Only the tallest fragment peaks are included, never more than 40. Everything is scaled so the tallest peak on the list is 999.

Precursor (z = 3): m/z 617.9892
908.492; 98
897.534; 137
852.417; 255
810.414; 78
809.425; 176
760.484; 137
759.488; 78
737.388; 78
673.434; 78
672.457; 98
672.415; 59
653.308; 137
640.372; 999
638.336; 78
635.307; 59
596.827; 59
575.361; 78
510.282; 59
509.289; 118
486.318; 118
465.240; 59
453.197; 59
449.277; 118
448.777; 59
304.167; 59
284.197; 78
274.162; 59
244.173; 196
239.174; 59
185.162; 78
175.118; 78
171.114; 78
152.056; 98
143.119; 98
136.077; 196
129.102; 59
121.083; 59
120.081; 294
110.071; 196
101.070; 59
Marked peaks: y1 +R 175.118 | y6 640.372 | b4 465.240 | b6 +MG 653.308 | b6-18 635.307 | imm. Q 101.070 | imm. H 110.071 | imm. F 120.081 | imm. F M+1 121.083
Sequence: EHVVMGINGQFPGPTIR
Confidence: 0.90
Runners-up: none in contention
PTMs: none; Calculated monoisotopic mass: 1850.9461 Da; Precursor mass error: -0.2 ppm; Explained intensity: 39%; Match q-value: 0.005

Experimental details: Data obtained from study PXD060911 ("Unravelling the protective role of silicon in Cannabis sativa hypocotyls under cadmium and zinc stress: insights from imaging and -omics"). The sample was taken from Cannabis sativa. Experimental condition: material: hypocotyl; treatment: control. Enzymatic digestion was performed using trypsin. Instrument = TripleTOF 6600; fragmentation = CID.